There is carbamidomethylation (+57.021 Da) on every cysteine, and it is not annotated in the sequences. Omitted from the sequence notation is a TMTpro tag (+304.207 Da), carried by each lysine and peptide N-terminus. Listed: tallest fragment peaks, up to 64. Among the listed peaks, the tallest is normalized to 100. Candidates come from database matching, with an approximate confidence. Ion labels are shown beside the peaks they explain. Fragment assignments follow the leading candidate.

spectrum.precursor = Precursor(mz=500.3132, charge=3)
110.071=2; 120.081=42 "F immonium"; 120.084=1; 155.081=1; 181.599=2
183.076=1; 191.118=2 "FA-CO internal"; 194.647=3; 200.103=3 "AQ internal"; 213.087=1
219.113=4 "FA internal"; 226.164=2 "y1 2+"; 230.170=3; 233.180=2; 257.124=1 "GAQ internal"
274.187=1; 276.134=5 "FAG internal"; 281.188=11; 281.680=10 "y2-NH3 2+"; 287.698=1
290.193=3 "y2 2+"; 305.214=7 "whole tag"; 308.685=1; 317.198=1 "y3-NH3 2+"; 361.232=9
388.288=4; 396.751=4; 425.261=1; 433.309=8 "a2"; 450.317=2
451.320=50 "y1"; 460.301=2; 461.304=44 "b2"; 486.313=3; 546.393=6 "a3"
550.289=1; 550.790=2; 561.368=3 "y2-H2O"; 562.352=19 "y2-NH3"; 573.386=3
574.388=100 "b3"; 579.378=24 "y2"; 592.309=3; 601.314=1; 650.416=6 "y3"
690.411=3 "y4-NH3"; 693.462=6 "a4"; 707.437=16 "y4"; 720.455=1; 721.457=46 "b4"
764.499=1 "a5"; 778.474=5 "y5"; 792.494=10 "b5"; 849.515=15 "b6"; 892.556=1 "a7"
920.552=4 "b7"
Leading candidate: GVIFAGAQK
Confidence in the match: 0.99
Mods: only the fixed ones; Chemical formula: C57[13C]14H117N13[15N]4O17; Source protein: Phosphoserine aminotransferase (Psat1, Q99K85); Position in protein: 192-200; Termini: one end was not made by the enzyme

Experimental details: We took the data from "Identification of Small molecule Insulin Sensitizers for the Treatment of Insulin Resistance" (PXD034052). The sample under study is from Mus musculus. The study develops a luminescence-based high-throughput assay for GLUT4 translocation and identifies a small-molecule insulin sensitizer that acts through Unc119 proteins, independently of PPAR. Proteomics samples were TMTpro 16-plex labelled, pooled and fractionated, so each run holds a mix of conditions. Sample details: multiplex: pooled TMTpro-16plex channels of mixed experimental conditions. The proteins had been digested by trypsin. Data were collected with HCD fragmentation on Orbitrap Eclipse.